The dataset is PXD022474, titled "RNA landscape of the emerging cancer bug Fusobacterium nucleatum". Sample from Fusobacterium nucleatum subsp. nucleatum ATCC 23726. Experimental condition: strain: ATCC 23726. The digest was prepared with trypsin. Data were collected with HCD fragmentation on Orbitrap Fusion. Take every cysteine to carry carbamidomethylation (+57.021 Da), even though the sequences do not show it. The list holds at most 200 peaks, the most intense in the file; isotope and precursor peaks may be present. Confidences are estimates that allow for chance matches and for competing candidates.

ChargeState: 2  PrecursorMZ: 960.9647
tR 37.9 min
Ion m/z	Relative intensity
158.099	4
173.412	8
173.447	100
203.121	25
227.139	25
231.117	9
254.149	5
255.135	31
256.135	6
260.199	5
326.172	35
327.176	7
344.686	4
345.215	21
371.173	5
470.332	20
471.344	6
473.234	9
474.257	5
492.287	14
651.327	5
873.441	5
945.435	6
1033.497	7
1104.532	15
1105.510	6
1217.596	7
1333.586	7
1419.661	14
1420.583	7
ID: MVGTLSDIACFSFFPTK
Confidence: secure
Modified residues: only the fixed ones; Monoisotopic mass: 1919.9161 Da; Error: -0.7 ppm; Intensity explained: 29%; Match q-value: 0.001; Residues whose order the peaks leave open: M1-V2, G3-L5, S6-D7, F11-F13, P15-K17
Fragment ions: a2 at 203.121, y3 at 345.215, y9 at 1104.532, y12 at 1419.661, y4 at 492.287, b2 at 231.117, y10 at 1217.596, y8 at 1033.497, b4-H2O at 371.173, y7 at 873.441